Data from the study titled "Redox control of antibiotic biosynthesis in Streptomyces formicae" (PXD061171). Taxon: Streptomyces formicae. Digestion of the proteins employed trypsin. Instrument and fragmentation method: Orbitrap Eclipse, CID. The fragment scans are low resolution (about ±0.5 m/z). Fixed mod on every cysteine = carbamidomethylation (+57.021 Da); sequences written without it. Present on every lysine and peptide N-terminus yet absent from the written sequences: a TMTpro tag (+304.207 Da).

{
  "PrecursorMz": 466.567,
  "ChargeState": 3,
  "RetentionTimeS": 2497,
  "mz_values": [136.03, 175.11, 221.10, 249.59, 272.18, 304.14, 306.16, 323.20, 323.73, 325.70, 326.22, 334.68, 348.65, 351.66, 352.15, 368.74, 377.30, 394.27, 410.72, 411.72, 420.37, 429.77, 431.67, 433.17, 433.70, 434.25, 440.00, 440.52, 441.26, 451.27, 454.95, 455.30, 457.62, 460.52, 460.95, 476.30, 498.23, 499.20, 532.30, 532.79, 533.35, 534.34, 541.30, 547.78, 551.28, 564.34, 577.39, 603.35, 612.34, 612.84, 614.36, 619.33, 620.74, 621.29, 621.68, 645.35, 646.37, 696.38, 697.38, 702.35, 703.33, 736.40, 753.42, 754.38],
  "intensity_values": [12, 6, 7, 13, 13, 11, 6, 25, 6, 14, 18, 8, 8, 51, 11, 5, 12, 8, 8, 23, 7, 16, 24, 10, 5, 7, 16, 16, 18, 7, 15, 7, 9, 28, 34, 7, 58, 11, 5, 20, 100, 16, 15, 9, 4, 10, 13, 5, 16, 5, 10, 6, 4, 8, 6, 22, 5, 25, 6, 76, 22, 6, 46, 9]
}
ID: GNGYGFGHER, 0.99
Mods: only the fixed ones
Formula: C55[13C]7H89N17[15N]2O18
Calculated mass: 1396.6809 Da
Share of listed intensity explained: 61%
Bonds covered: 8 of 9
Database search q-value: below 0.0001
Observed mass: 1396.679 Da
Order taken from the database: G1-N2
Matched peaks:
175.11: y1
304.14: y2
441.26: y3
221.10: y3²⁺
498.23: y4
645.35: y5
323.20: y5²⁺
702.35: y6
351.66: y6²⁺
433.17: y7²⁺
476.30: b2
533.35: b3
696.38: b4
753.42: b5
377.30: b5²⁺
547.78: b8²⁺
612.34: b9²⁺
736.40: b5-NH3
603.35: b9-H2O²⁺
460.95: p-H2O³⁺
136.03: Y immonium
499.20: y4 isotope
534.34: b3 isotope
646.37: y5 isotope
697.38: b4 isotope
703.33: y6 isotope
754.38: b5 isotope